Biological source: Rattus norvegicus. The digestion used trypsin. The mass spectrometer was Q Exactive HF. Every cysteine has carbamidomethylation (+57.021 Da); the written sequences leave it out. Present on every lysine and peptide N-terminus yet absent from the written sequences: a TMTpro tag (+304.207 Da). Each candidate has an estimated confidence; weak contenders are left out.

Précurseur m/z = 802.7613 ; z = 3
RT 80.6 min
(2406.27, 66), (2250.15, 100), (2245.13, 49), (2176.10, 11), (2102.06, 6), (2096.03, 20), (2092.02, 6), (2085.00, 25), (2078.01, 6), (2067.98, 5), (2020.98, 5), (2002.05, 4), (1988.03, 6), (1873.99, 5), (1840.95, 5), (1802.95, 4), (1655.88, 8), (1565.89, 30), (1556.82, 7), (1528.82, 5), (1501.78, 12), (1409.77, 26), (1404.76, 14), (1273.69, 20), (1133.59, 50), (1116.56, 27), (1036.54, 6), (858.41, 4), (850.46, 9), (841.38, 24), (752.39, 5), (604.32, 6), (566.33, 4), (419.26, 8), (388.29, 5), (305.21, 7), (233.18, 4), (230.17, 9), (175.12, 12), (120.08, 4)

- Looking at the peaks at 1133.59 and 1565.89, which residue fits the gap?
  Spacing 432.30 -> lysine (K) with a TMTpro tag, residue mass 432.30.

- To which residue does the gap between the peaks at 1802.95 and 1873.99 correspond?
  The separation is 71.04, consistent with alanine (A) at residue mass 71.04.

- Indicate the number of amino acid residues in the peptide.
  The peptide is 14 residues long.

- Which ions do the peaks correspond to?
  175.12 y1 +R | 604.32 y5 | 850.46 y7 +VF | 1036.54 y8 +W | 1133.59 y9 +P | 1565.89 y10 +K | 1840.95 y12 +CD | 1988.03 y13 +F | 419.26 b1 +N | 566.33 b2 +F | 841.38 b4 +CD | 1273.69 b5 +K | 1556.82 b7 +PW | 1655.88 b8 +V | 1802.95 b9 +F | 1873.99 b10 +A | 2002.05 b11 +Q | 1528.82 a7 | 2406.27 precursor | 120.08 immonium F | 305.21 cleaved tag

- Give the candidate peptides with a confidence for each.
  NFCDKPWVFAQMVR
Est. probability: 0.99

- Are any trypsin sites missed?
  Missed sites: 0.

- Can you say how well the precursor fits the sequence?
  Calculated m/z: 802.7617; error: -0.5 ppm.

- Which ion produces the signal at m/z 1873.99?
  Peak m/z 1873.99 -> b10: the first 10 residues (NFCDKPWVFA), charge 1+.

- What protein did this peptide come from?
  Synapsin-1 (Syn1, P09951), residues 221 to 234.